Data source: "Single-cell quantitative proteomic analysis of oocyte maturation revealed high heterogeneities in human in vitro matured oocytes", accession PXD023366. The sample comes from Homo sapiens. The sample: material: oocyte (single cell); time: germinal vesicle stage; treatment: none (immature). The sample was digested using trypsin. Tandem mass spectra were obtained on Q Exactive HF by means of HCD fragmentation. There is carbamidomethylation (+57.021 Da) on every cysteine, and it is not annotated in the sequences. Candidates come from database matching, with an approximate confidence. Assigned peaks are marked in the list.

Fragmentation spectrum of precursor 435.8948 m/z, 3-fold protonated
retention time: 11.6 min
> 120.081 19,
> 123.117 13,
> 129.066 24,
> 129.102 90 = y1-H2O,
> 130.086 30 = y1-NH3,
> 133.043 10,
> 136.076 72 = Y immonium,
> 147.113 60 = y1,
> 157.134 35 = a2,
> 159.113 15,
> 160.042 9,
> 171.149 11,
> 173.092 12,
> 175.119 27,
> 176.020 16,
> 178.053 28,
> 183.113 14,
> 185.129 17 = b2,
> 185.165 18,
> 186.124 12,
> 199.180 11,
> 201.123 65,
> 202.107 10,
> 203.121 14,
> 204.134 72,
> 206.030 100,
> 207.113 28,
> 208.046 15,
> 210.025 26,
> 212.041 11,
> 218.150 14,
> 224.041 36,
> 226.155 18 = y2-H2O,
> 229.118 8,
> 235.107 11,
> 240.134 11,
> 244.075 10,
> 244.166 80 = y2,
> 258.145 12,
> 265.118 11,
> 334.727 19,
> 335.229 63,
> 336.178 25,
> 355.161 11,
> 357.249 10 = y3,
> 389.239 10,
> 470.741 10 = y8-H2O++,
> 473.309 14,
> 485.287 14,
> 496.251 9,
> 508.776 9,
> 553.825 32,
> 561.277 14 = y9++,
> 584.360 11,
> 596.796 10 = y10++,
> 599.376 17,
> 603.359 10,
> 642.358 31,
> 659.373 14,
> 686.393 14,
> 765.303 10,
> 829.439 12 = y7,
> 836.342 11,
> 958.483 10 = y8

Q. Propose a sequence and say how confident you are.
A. LAYEDKNDIPK (prob. 0.99)

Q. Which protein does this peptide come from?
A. Lactoylglutathione lyase (GLO1, Q04760), residues 73 to 83.

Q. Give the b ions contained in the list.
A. b2.

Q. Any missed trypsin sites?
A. 1 missed: after K6.